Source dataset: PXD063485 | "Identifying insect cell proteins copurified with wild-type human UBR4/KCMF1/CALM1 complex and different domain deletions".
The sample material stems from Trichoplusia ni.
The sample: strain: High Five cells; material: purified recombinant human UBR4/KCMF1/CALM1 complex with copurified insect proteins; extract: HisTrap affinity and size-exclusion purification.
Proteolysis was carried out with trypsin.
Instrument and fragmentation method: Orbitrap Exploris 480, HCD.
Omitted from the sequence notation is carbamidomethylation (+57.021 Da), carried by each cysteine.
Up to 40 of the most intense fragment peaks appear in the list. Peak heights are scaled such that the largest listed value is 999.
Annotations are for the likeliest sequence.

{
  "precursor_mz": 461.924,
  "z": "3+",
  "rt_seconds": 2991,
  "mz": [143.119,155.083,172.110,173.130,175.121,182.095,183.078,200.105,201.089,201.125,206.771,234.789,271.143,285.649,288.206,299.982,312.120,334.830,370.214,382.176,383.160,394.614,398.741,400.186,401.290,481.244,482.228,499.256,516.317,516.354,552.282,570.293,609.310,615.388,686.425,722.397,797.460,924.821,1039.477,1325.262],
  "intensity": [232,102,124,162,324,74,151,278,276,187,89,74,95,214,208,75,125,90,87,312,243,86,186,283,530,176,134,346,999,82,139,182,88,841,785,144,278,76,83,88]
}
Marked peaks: 175.121 -> y_1, 288.206 -> y_2, 401.290 -> y_3, 516.317 -> y_4, 615.388 -> y_5, 686.425 -> y_6, 200.105 -> b_2, 400.186 -> b_4, 499.256 -> b_5, 570.293 -> b_6, 797.460 -> y_7-NH3, 398.741 -> y_7-H2O++, 182.095 -> b_2-H2O, 183.078 -> b_2-NH3, 312.120 -> b_3-NH3, 382.176 -> b_4-H2O, 383.160 -> b_4-NH3, 481.244 -> b_5-H2O, 482.228 -> b_5-NH3, 552.282 -> b_6-H2O, 172.110 -> a_2, 201.089 -> internal-AE, 271.143 -> internal-AQA, 370.214 -> internal-AVAQ
Leading candidate: QAEAVAQAVDLLR (0.99)
Modified residues: none | Elemental formula: C59H102N18O20 | Theoretical neutral mass: 1382.7518 Da | Bonds covered: 10 of 12 | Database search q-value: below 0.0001 | Organism: Trichoplusia ni | Residues whose order the peaks leave open: Q1-A2, E3-A4